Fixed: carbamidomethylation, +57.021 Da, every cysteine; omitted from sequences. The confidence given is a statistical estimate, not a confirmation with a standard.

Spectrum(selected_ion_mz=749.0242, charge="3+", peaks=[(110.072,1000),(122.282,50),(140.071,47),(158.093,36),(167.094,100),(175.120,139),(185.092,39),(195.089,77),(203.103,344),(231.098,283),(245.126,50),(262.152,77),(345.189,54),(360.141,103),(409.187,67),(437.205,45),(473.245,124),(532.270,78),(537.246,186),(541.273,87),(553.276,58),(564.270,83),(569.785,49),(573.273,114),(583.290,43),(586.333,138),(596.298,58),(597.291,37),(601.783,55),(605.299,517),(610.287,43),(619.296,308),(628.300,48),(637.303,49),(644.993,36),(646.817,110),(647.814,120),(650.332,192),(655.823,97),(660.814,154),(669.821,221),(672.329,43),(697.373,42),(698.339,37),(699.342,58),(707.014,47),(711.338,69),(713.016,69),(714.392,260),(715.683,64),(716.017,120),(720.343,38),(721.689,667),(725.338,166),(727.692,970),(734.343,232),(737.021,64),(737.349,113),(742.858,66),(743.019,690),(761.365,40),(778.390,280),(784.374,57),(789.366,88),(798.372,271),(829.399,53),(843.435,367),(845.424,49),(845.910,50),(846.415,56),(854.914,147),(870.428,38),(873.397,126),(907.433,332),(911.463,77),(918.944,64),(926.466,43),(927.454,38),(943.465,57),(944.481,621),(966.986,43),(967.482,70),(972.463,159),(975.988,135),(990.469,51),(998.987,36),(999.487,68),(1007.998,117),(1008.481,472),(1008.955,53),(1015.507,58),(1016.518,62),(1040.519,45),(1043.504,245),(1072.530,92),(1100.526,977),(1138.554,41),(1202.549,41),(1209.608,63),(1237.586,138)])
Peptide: TEELN(+0.98)REVAGHTEQLQM(+15.99)SR
Conf.: 95%
Other candidates: n/a
Elemental formula: C90H149N29O36S; Precursor mass error: +3.0 ppm; Bond coverage: 14 of 18; Measured neutral mass: 2244.051 Da
Labelled peaks:
m/z 110.07: imm H
m/z 158.09: y1-NH3
m/z 167.09: internal GH-CO
m/z 175.12: y1
m/z 195.09: internal GH
m/z 203.10: a2
m/z 231.10: b2
m/z 245.13: y2-NH3
m/z 262.15: y2
m/z 345.19: y3-CH4SO
m/z 360.14: b3
m/z 409.19: y3
m/z 437.21: b7++
m/z 473.25: y4-CH4SO
m/z 537.25: y4
m/z 541.27: y9-CH4SO++
m/z 564.27: y9-H2O++
m/z 569.79: y10-CH4SO++
m/z 573.27: y9++
m/z 586.33: y5-CH4SO
m/z 601.78: y10++
m/z 610.29: b11-H2O++
m/z 619.30: b11++
m/z 628.30: y11-H2O++
m/z 637.30: y11++
m/z 650.33: y5
m/z 660.81: b12-H2O++
m/z 669.82: b12++
m/z 672.33: y17+++
m/z 714.39: y6-CH4SO
m/z 725.34: b13-H2O++
m/z 727.69: prec-CH4SO+++
m/z 734.34: b13++
m/z 743.02: prec-H2O+++
m/z 761.37: y6-NH3
m/z 778.39: y6
m/z 789.37: b14-H2O++
m/z 798.37: b14++
m/z 843.44: y7-CH4SO
m/z 845.91: b15-H2O++
m/z 846.42: b15-H2O++ isotope
m/z 854.91: b15++
m/z 873.40: b7
m/z 907.43: y7
m/z 911.46: y16-CH4SO++
m/z 918.94: b16++
m/z 943.47: y16++
m/z 944.48: y8-CH4SO
m/z 972.46: b8
m/z 990.47: y8-H2O
m/z 998.99: y17-H2O++
m/z 999.49: y17-H2O++ isotope
m/z 1008.48: y8
m/z 1015.51: a9
m/z 1016.52: a9 isotope
m/z 1043.50: b9
m/z 1072.53: a10
m/z 1100.53: b10
m/z 1209.61: y11-CH4SO
m/z 1237.59: b11

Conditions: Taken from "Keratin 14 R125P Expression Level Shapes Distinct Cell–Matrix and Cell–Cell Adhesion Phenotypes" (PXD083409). Source organism: Homo sapiens. The sample: material: integrin adhesion complexes from keratinocytes; time: 72 h culture; extract: DTBP-crosslinked integrin adhesion complex isolation, in-gel trypsin digestion. Digested with trypsin. Mass spectrometer: Q Exactive HF.